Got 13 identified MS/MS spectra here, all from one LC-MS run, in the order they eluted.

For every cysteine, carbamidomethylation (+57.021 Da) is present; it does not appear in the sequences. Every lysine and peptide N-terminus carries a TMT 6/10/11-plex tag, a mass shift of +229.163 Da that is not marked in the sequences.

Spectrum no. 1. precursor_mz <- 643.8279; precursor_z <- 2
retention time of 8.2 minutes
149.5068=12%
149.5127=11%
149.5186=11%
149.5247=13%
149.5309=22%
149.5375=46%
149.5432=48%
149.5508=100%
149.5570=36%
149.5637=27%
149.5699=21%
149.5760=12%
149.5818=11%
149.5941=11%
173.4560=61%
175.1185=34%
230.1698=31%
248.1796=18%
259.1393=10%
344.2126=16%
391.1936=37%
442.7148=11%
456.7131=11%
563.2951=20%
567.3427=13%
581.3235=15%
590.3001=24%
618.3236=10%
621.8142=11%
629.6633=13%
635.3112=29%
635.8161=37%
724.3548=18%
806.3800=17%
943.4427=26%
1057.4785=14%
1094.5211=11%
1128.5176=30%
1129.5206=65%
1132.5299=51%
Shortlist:
1) NHNEGMVTR (high)
What each peak is: 175.1185 y_1; 230.1698 whole tag; 259.1393 y_2-NH3; 344.2126 b_1; 391.1936 b_5++; 456.7131 b_6++; 563.2951 y_5; 635.3112 prec-NH3++; 635.8161 prec-NH3++ M+1; 724.3548 b_4; 806.3800 y_7; 943.4427 y_8; 1094.5211 b_8-H2O

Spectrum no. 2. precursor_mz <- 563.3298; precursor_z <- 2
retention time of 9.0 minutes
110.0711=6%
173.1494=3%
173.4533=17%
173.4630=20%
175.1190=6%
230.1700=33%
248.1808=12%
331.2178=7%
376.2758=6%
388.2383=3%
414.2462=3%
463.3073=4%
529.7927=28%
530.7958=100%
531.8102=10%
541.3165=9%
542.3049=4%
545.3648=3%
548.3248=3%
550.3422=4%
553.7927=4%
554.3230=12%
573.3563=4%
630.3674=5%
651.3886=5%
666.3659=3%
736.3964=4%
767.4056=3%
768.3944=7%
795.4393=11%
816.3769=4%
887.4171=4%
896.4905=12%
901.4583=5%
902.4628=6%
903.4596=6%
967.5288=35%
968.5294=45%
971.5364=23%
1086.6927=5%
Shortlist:
1) TGSTSSK (fairly high)
What each peak is: 230.1700 whole tag; 331.2178 b_1; 376.2758 y_1; 388.2383 b_2; 463.3073 y_2; 550.3422 y_3; 554.3230 prec-H2O++; 651.3886 y_4; 795.4393 y_6

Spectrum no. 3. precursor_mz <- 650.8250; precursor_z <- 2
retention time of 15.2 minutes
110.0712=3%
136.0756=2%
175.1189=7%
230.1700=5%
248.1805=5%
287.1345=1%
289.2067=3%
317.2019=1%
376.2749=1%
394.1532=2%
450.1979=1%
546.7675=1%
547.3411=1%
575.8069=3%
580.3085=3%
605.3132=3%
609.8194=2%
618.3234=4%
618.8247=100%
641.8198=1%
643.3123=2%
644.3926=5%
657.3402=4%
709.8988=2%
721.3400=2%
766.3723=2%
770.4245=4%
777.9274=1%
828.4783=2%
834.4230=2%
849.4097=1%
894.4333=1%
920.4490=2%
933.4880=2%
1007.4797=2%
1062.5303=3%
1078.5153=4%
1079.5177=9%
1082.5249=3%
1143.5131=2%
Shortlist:
1) SAM(ox)GELYER (fairly high)
What each peak is: 136.0756 immonium Y; 175.1189 y_1; 230.1700 whole tag; 287.1345 y_2-NH3; 289.2067 a_1; 317.2019 b_1; 450.1979 y_3-NH3; 580.3085 y_4; 618.8247 prec-CH4SO++; 641.8198 prec-H2O++; 657.3402 b_5-CH4SO; 721.3400 b_5; 766.3723 y_6; 770.4245 b_6-CH4SO; 834.4230 b_6; 849.4097 y_7-CH4SO; 920.4490 y_8-CH4SO; 933.4880 b_7-CH4SO; 1062.5303 b_8-CH4SO

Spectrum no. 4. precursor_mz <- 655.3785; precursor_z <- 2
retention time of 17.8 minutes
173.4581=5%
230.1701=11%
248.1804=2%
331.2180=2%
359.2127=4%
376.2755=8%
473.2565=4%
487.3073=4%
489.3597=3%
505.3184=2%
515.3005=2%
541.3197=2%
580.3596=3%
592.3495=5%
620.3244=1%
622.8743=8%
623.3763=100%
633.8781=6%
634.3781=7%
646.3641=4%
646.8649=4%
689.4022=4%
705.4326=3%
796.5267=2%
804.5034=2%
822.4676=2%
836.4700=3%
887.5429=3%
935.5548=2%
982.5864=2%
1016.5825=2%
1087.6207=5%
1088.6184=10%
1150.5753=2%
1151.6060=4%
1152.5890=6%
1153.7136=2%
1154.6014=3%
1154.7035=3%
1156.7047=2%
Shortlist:
1) EM(ox)VLSEK (fairly high)
What each peak is: 230.1701 whole tag; 331.2180 a_1; 359.2127 b_1; 376.2755 y_1; 487.3073 y_2-H2O; 505.3184 y_2; 541.3197 b_3-CH4SO; 592.3495 y_3; 623.3763 prec-CH4SO++; 646.3641 prec-H2O++; 646.8649 prec-NH3++; 705.4326 y_4; 804.5034 y_5; 887.5429 y_6-CH4SO

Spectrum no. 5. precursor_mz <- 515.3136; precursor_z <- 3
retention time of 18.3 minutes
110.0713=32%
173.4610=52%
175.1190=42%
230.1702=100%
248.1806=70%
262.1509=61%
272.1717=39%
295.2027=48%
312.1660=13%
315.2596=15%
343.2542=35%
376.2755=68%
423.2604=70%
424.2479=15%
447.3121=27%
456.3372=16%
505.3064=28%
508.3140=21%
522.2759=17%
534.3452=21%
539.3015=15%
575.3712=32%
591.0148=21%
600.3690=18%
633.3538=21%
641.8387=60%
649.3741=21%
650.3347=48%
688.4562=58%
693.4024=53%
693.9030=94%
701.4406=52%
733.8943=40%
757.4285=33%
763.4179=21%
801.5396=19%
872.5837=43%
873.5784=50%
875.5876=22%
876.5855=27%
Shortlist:
1) DKAELISGPR (fairly high)
What each peak is: 175.1190 y_1; 230.1702 whole tag; 272.1717 y_2; 312.1660 y_3-NH3; 508.3140 b_5++; 600.3690 y_9++

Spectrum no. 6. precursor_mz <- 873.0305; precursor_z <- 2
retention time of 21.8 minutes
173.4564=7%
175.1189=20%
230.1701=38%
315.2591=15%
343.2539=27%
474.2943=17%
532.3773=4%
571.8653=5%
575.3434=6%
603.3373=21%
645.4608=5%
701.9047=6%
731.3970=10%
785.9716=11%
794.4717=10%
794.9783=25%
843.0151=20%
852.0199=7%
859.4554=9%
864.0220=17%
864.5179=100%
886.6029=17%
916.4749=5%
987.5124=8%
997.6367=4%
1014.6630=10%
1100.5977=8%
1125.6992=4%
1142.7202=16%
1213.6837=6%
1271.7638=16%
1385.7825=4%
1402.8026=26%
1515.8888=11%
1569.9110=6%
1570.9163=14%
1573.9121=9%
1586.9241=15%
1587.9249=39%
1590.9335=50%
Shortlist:
1) LMEQQGALLKR (high)
What each peak is: 175.1189 y_1; 230.1701 whole tag; 315.2591 a_1; 343.2539 b_1; 474.2943 b_2; 532.3773 y_2; 571.8653 y_8++; 575.3434 a_3; 603.3373 b_3; 645.4608 y_3; 701.9047 y_10++; 731.3970 b_4; 785.9716 b_10++; 859.4554 b_5; 864.0220 prec-H2O++; 864.5179 prec-NH3++; 886.6029 y_6; 916.4749 b_6; 987.5124 b_7; 997.6367 y_7-NH3; 1014.6630 y_7; 1100.5977 b_8; 1125.6992 y_8-NH3; 1142.7202 y_8; 1213.6837 b_9; 1271.7638 y_9; 1385.7825 y_10-NH3; 1402.8026 y_10

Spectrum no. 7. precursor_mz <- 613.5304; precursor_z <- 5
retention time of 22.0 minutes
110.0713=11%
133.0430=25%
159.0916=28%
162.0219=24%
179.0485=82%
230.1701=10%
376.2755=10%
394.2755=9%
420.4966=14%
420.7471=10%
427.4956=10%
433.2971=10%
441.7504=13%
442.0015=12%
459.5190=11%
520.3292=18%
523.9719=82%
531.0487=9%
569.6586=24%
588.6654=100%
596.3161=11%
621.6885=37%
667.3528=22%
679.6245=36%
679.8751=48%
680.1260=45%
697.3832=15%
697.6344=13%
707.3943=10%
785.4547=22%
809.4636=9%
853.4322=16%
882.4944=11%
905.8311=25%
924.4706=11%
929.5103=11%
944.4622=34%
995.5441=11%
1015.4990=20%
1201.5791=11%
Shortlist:
1) KSIPLRDGEDHGVWAGGLRPDAVC (fairly high)
What each peak is: 110.0713 immonium H; 133.0430 immonium C(cam); 159.0916 immonium W; 179.0485 y_1; 230.1701 whole tag; 394.2755 b_3++; 523.9719 b_10+++; 569.6586 b_11+++; 588.6654 b_12+++; 621.6885 b_13+++; 707.3943 b_15+++; 785.4547 b_10++; 882.4944 b_12++; 905.8311 b_21+++; 929.5103 b_22+++; 944.4622 y_9; 1015.4990 y_10; 1201.5791 y_11

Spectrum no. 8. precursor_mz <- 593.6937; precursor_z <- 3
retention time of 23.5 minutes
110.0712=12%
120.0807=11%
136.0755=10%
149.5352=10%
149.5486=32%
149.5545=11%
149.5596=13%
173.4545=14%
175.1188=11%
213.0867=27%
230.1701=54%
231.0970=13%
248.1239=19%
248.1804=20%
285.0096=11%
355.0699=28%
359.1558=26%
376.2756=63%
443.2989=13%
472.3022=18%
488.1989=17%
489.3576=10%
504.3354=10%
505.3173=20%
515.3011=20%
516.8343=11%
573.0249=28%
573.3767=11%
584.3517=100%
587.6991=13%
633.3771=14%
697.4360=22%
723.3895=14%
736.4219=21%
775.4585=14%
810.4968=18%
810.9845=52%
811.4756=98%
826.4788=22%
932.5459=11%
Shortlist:
1) VKQELESMK (fairly high)
What each peak is: 230.1701 whole tag; 376.2756 y_1; 472.3022 b_4++; 584.3517 b_6-H2O++; 587.6991 prec-H2O+++; 723.3895 y_4

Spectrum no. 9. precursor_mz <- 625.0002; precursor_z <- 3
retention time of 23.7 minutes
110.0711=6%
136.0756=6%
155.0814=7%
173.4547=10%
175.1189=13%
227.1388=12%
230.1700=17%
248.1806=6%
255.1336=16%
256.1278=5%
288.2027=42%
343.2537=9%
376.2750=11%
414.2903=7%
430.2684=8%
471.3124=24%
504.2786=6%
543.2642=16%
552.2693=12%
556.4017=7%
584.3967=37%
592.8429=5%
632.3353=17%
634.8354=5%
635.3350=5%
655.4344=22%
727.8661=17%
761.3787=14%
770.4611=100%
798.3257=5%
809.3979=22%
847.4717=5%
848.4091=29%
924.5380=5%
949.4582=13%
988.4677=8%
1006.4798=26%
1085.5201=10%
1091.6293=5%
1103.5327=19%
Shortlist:
1) LAGLADPGTSEQTDLR (high)
What each peak is: 155.0814 internal-PG; 175.1189 y_1; 230.1700 whole tag; 256.1278 internal-PGT; 288.2027 y_2; 343.2537 b_1; 414.2903 b_2; 471.3124 b_3; 504.2786 y_4; 543.2642 y_10-H2O++; 552.2693 y_10++; 556.4017 a_4; 584.3967 b_4; 632.3353 y_5; 655.4344 b_5; 761.3787 y_6; 770.4611 b_6; 848.4091 y_7; 924.5380 b_8; 949.4582 y_8; 988.4677 y_9-H2O; 1006.4798 y_9; 1085.5201 y_10-H2O; 1103.5327 y_10

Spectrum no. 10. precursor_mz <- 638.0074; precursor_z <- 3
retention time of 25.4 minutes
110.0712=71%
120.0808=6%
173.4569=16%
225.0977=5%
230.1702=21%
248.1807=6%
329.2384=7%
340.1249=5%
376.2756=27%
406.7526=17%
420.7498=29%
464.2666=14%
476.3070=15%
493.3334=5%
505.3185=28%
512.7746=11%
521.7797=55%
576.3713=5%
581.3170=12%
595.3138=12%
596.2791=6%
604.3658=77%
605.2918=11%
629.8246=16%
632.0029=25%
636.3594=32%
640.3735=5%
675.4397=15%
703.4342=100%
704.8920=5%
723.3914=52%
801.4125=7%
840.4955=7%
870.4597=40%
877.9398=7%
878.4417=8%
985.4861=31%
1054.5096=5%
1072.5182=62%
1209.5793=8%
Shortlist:
1) VFQVHSDFSMEK (high)
What each peak is: 110.0712 immonium H; 120.0808 immonium F; 225.0977 internal-HS; 230.1702 whole tag; 329.2384 b_1; 340.1249 internal-HSD; 376.2756 y_1; 420.7498 b_5++; 464.2666 b_6++; 476.3070 b_2; 505.3185 y_2; 512.7746 b_7-H2O++; 521.7797 b_7++; 576.3713 a_3; 595.3138 b_8++; 604.3658 b_3; 605.2918 y_8++; 629.8246 b_9-H2O++; 632.0029 prec-H2O+++; 636.3594 y_3; 675.4397 a_4; 703.4342 b_4; 723.3914 y_4; 840.4955 b_5; 870.4597 y_5; 985.4861 y_6; 1054.5096 y_7-H2O; 1072.5182 y_7; 1209.5793 y_8

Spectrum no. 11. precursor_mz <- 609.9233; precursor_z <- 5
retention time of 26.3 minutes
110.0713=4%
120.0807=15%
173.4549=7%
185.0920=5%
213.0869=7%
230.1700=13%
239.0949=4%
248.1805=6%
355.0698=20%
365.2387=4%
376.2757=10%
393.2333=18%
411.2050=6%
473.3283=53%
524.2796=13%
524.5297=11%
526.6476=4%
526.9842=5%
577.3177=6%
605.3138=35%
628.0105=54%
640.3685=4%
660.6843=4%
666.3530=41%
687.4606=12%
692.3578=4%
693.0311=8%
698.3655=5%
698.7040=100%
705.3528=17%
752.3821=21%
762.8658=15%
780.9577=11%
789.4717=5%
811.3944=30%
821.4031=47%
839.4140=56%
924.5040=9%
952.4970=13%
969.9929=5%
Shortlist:
1) YPDFSIPDGSCPALGRPLREDPK (fairly high)
What each peak is: 120.0807 immonium F; 185.0920 internal-PD-CO; 213.0869 internal-PD; 230.1700 whole tag; 365.2387 a_1; 376.2757 y_1; 393.2333 b_1; 473.3283 y_2; 526.6476 y_12+++; 526.9842 y_12+++ M+1; 577.3177 a_3; 605.3138 b_3; 628.0105 y_15+++; 640.3685 y_9-NH3++; 666.3530 y_16+++; 698.7040 y_17+++; 752.3821 b_4; 780.9577 y_12-NH3++; 789.4717 y_12++; 821.4031 b_5-H2O; 839.4140 b_5; 924.5040 a_6; 952.4970 b_6

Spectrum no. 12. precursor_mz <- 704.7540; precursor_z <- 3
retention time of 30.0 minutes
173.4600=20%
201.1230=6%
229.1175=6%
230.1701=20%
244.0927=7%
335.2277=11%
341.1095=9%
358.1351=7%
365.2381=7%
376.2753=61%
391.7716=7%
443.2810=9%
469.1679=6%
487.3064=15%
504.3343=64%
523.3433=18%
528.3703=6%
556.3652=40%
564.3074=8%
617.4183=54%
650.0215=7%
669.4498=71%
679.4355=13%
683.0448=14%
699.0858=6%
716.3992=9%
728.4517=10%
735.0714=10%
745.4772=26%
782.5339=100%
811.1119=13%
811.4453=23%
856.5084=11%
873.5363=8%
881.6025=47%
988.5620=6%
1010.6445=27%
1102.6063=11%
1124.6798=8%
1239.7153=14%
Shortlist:
1) VNILLVENDQQLQK (high)
What each peak is: 201.1230 internal-VE-CO; 229.1175 internal-VE; 230.1701 whole tag; 244.0927 internal-EN; 358.1351 internal-NDQ; 376.2753 y_1; 443.2810 b_2; 487.3064 y_2-NH3; 504.3343 y_2; 528.3703 a_3; 556.3652 b_3; 617.4183 y_3; 669.4498 b_4; 728.4517 y_4-NH3; 745.4772 y_4; 782.5339 b_5; 856.5084 y_5-NH3; 873.5363 y_5; 881.6025 b_6; 988.5620 y_6; 1010.6445 b_7; 1102.6063 y_7; 1124.6798 b_8; 1239.7153 b_9

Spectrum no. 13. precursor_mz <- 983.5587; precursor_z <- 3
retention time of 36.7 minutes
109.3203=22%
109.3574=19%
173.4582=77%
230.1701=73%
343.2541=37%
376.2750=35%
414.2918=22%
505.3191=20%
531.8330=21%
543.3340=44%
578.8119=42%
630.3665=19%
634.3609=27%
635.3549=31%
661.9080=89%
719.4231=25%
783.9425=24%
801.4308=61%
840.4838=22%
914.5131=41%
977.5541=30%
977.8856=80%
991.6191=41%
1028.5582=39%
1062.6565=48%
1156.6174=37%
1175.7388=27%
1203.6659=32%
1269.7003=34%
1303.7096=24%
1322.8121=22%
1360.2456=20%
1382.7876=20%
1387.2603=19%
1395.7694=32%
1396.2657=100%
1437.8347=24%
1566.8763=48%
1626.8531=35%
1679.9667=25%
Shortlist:
1) LAESGNLNQLIEDFLAKEEK (high)
What each peak is: 230.1701 whole tag; 343.2541 b_1; 376.2750 y_1; 414.2918 b_2; 505.3191 y_2; 531.8330 y_5++; 543.3340 b_3; 630.3665 b_4; 634.3609 y_3; 661.9080 y_7++; 719.4231 y_8++; 783.9425 y_9++; 801.4308 b_6; 840.4838 y_10++; 914.5131 b_7; 977.5541 prec-H2O+++; 977.8856 prec-NH3+++; 991.6191 y_4; 1028.5582 b_8; 1062.6565 y_5; 1156.6174 b_9; 1175.7388 y_6; 1203.6659 y_17++; 1269.7003 b_10; 1303.7096 y_19++; 1322.8121 y_7; 1382.7876 b_11; 1437.8347 y_8; 1566.8763 y_9; 1626.8531 b_13; 1679.9667 y_10

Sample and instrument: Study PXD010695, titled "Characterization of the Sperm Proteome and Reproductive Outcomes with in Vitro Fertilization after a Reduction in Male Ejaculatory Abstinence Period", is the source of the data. The sample was prepared from Homo sapiens. Sample conditions: material: sperm from semen; clinical group: normal. Proteins were subjected to digestion with trypsin. The peptide ions were fragmented by HCD; the mass spectrometer was Orbitrap Fusion.